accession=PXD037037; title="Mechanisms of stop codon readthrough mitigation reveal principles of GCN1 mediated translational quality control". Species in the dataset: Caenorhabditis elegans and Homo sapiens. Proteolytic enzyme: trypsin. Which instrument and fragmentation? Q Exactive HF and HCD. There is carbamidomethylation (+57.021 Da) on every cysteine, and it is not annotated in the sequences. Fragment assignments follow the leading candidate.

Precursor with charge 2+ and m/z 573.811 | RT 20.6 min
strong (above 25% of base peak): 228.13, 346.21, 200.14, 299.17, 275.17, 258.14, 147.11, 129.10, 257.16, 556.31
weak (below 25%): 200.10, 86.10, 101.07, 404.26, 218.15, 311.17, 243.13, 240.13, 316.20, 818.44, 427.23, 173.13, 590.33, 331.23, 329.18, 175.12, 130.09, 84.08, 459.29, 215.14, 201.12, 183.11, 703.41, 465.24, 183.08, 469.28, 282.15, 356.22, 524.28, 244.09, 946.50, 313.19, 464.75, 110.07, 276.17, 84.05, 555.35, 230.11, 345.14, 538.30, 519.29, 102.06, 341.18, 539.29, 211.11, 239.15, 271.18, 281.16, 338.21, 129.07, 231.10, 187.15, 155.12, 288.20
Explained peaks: 147.11 -> y1 +K, 404.26 -> y3 +TR, 519.29 -> y4 +D, 590.33 -> y5 +A, 703.41 -> y6 +I, 818.44 -> y7 +D, 946.50 -> y8 +Q, 524.28 -> y9++ +T, 201.12 -> b2 +VT, 329.18 -> b3 +Q, 129.10 -> y1-H2O, 130.09 -> y1-NH3, 464.75 -> y8-H2O++, 465.24 -> y8-NH3++, 183.11 -> b2-H2O, 311.17 -> b3-H2O, 539.29 -> b5-H2O, 173.13 -> a2, 84.05 -> Q-NH3 immonium, 84.08 -> K-NH3 immonium, 86.10 -> L/I immonium, 101.07 -> Q immonium
Matches:
#1 VTQDIADTRK, probability 0.99
Intensity explained: 25%; Bond coverage: 8 of 9; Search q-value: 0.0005; Organism: Caenorhabditis elegans; Residues whose order the peaks leave open: T8-R9